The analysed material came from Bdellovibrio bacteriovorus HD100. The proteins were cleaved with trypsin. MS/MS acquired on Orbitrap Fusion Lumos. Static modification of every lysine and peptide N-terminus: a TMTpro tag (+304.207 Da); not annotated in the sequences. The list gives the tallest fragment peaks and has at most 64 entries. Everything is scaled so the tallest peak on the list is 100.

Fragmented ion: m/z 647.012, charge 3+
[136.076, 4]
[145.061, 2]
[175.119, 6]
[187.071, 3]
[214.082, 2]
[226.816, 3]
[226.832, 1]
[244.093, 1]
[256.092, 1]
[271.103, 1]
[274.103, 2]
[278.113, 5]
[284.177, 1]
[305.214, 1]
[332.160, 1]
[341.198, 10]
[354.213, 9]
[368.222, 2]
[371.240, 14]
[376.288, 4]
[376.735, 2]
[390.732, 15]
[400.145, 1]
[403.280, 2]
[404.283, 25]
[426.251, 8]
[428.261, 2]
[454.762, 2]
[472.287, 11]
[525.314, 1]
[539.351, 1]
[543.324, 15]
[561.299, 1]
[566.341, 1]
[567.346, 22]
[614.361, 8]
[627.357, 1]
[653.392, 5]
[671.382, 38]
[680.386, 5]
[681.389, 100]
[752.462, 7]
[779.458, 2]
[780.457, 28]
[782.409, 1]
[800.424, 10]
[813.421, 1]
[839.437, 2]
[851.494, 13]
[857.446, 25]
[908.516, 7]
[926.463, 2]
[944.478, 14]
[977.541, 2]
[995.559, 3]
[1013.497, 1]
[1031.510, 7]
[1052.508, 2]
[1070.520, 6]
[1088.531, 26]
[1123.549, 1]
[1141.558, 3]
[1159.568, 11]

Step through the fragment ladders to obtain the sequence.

Precursor m/z 647.012 at 3+ works out to 1938.014 Da neutral mass.

The y ladder begins at 19.018 (water plus a proton) and is read from the C-terminus:
y1 175.119: +156.101 = R
y3 371.240: +196.121 = a gap consistent with P + V
y4 472.287: +101.047 = T
y5 543.324: +71.037 = A
y6 614.361: +71.037 = A
y7 671.382: +57.021 = G
y8 800.424: +129.042 = E
y9 857.446: +57.022 = G
y10 944.478: +87.032 = S
y11 1031.510: +87.032 = S
y12 1088.531: +57.021 = G
y13 1159.568: +71.037 = A
The gap from the last y ion to the whole peptide (MH+) is 779.45, which corresponds to an unassigned stretch

b-ion series, N-terminus onward, starting at 1.007 (a proton):
b1 404.283: +403.276 = V with the terminal +304.21
b2 567.346: +163.063 = Y
b3 681.389: +114.043 = N
b4 780.457: +99.068 = V
b5 851.494: +71.037 = A
b6 908.516: +57.022 = G

What the steps support is VYNVAGSSGEGAAT<gap 196.121>R; they leave the rest open.

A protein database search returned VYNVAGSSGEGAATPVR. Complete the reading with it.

Gap 196.121 -> PV (196.121)
Its calculated mass is 1938.013 Da, and the precursor gives 1938.014.

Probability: 99%
Peak labels:
m/z 136.076: imm Y
m/z 145.061: GS internal
m/z 175.119: y1
m/z 187.071: GE internal
m/z 244.093: GEG internal
m/z 256.092: SGE-H2O internal
m/z 274.103: SGE internal
m/z 278.113: YN internal
m/z 305.214: tag ion
m/z 354.213: y3-NH3
m/z 371.240: y3
m/z 376.288: a1
m/z 404.283: b1
m/z 472.287: y4
m/z 525.314: y5-H2O
m/z 539.351: a2
m/z 543.324: y5
m/z 567.346: b2
m/z 614.361: y6
m/z 653.392: a3
m/z 671.382: y7
m/z 681.389: b3
m/z 752.462: a4
m/z 780.457: b4
m/z 782.409: y8-H2O
m/z 800.424: y8
m/z 839.437: y9-H2O
m/z 851.494: b5
m/z 857.446: y9
m/z 908.516: b6
m/z 926.463: y10-H2O
m/z 944.478: y10
m/z 977.541: b7-H2O
m/z 1013.497: y11-H2O
m/z 1031.510: y11
m/z 1070.520: y12-H2O
m/z 1088.531: y12
m/z 1141.558: y13-H2O
m/z 1159.568: y13